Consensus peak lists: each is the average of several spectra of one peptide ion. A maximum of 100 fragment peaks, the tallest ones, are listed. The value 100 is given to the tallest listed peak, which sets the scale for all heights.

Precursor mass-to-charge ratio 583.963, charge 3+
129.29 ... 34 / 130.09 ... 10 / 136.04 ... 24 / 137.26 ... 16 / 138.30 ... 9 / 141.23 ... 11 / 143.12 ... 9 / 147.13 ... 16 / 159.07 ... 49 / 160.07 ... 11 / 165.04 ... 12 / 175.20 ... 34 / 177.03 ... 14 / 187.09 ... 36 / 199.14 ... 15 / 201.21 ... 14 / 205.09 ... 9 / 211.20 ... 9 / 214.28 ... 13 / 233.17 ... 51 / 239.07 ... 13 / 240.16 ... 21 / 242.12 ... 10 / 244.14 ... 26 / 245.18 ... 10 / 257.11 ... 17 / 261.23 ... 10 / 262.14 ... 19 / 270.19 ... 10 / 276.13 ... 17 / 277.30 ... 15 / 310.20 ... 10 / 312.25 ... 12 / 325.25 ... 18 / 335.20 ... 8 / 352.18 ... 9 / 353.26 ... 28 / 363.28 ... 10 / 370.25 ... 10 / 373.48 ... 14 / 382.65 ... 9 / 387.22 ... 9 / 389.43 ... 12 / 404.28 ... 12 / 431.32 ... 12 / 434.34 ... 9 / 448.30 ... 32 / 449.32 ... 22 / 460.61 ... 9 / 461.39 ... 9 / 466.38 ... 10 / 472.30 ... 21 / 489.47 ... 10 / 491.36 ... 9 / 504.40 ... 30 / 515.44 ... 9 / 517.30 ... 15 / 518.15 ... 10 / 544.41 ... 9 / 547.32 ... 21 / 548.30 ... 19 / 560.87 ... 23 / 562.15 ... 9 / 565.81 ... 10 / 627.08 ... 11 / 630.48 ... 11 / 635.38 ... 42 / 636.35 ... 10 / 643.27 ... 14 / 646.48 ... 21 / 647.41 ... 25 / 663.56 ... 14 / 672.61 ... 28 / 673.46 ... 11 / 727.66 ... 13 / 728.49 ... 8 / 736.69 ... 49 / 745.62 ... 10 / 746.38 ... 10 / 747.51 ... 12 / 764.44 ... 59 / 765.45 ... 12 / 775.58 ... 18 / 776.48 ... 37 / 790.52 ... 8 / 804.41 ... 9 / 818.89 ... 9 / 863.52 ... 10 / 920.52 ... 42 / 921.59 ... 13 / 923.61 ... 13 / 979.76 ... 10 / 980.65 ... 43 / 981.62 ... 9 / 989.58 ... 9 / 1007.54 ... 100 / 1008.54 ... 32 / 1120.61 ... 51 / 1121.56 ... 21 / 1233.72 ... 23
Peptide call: IFQQIISGVEYC(+57.02)HR (prob. 99%)
Bond coverage: 11 of 13; Residues whose order the peaks leave open: I1-F2
Fragment ions:
| m/z | ion |
|---|---|
| 175.20 | y1+ |
| 312.25 | y2+ |
| 472.30 | y3+ |
| 635.38 | y4+ |
| 764.44 | y5+ |
| 863.52 | y6+ |
| 920.52 | y7+ |
| 1007.54 | y8+ |
| 504.40 | y8++ |
| 1120.61 | y9+ |
| 560.87 | y9++ |
| 1233.72 | y10+ |
| 745.62 | y12++ |
| 261.23 | b2+ |
| 517.30 | b4+ |
| 630.48 | b5+ |
| 746.38 | y5-H2O+ |
| 233.17 | a2+ |
| 136.04 | Y immonium |
| 636.35 | y4+ M+1 |
| 765.45 | y5+ M+1 |
| 921.59 | y7+ M+1 |
| 1008.54 | y8+ M+1 |
| 1121.56 | y9+ M+1 |

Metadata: Material from Zea mays was analysed. The method of fragmentation was HCD. Low-resolution MS/MS; allow 0.5 m/z on fragment masses.